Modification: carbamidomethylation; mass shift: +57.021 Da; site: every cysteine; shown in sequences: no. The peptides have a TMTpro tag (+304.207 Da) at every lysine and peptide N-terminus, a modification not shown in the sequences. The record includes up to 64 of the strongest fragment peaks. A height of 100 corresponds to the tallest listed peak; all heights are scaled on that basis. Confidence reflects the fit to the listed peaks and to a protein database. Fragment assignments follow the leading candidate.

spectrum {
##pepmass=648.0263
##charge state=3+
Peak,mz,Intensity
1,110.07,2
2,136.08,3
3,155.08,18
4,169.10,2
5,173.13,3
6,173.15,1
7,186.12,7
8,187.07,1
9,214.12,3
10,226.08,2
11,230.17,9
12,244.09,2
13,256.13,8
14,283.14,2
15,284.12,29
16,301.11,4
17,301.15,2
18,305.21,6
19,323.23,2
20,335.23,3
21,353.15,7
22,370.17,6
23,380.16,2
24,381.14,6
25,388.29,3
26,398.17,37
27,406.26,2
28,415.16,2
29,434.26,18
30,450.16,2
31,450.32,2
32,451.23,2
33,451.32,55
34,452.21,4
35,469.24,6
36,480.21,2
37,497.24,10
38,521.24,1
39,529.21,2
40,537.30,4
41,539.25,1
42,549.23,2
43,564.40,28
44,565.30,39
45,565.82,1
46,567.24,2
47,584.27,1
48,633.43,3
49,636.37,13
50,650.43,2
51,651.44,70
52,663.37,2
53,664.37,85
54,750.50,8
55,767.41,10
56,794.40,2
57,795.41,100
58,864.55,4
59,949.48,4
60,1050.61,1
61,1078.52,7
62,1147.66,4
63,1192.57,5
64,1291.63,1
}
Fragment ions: 451.32 -> y1, 564.40 -> y2, 651.44 -> y3, 750.50 -> y4, 864.55 -> y5, 1050.61 -> y7, 1147.66 -> y8, 434.26 -> b1, 565.30 -> b2, 664.37 -> b3, 795.41 -> b4, 949.48 -> b6, 1078.52 -> b7, 1192.57 -> b8, 1291.63 -> b9, 633.43 -> y3-H2O, 565.82 -> y8-NH3 2+, 406.26 -> a1, 537.30 -> a2, 636.37 -> a3, 767.41 -> a4, 155.08 -> internal-PG, 186.12 -> internal-NV-CO, 187.07 -> internal-GE, 214.12 -> internal-NV, 226.08 -> internal-EN-H2O, 244.09 -> internal-EN, 283.14 -> internal-NVS-H2O, 284.12 -> internal-PGE, 301.11 -> internal-GEN, 301.15 -> internal-NVS, 398.17 -> internal-PGEN, 415.16 -> internal-MPGE, 497.24 -> internal-PGENV, 584.27 -> internal-PGENVS, 305.21 -> tag ion
Proposed peptides:
  EMVMPGENVSLK (99%)
Calculated monoisotopic mass: 1941.0561 Da | Mass error: +0.5 ppm | Matched intensity: 87% | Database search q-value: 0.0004 | Protein match: Elongation factor Tu (TUFM, A0A9F2NV72) | Position in protein: 404-415 | Species: Python bivittatus | Observed mass: 1941.057 Da

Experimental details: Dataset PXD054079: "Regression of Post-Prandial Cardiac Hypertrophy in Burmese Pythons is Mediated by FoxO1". Taxonomy: Python bivittatus. Sample details: material: heart ventricle tissue; mixed: pooled feeding timepoints (TMT multiplex). Digestion enzyme: trypsin. Tandem mass spectra were obtained on Q Exactive HF-X. These are deconvoluted peaks, so an ion of higher charge, the precursor included, can appear at its 1+ m/z.